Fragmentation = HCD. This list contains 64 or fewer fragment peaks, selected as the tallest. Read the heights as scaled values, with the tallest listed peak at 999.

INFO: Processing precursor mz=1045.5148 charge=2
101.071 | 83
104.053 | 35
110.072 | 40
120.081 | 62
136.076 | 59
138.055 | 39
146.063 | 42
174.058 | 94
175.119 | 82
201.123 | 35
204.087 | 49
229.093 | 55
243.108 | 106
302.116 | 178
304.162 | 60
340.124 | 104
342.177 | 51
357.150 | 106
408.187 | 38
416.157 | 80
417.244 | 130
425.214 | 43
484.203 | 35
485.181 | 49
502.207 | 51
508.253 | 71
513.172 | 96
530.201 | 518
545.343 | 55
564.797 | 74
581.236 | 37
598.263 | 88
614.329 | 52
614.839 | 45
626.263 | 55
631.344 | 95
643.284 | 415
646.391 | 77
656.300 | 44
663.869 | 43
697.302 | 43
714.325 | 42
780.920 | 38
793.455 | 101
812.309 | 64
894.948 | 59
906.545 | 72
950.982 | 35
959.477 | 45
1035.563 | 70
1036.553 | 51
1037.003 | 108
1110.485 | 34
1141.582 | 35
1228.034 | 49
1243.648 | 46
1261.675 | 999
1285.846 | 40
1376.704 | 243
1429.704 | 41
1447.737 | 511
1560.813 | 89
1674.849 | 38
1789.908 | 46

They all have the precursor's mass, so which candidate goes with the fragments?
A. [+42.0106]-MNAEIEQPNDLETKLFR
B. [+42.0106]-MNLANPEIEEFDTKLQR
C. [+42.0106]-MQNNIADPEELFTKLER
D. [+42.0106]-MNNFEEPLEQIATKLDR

Answer: C
Ion matches (b and y): 4 for A, 3 for B, 22 for C and 2 for D.

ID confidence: 0.99
Peak annotations:
m/z 101.071: Q immonium
m/z 104.053: M immonium
m/z 120.081: F immonium
m/z 146.063: a1
m/z 174.058: b1
m/z 175.119: y1
m/z 229.093: NN internal
m/z 243.108: QN internal
m/z 302.116: b2
m/z 304.162: y2
m/z 342.177: NNI internal
m/z 357.150: QNN internal
m/z 416.157: b3
m/z 417.244: y3
m/z 502.207: a4
m/z 513.172: b4-17
m/z 530.201: b4
m/z 545.343: y4
m/z 626.263: b5-17
m/z 631.344: y10(2+)
m/z 643.284: b5
m/z 646.391: y5
m/z 697.302: b6-17
m/z 714.325: b6
m/z 780.920: y13(2+)
m/z 793.455: y6
m/z 812.309: b7-17
m/z 894.948: y15(2+)
m/z 906.545: y7
m/z 1035.563: y8
m/z 1037.003: prec-17(2+)
m/z 1243.648: y10-18
m/z 1261.675: y10
m/z 1376.704: y11
m/z 1429.704: y12-18
m/z 1447.737: y12
m/z 1560.813: y13
m/z 1674.849: y14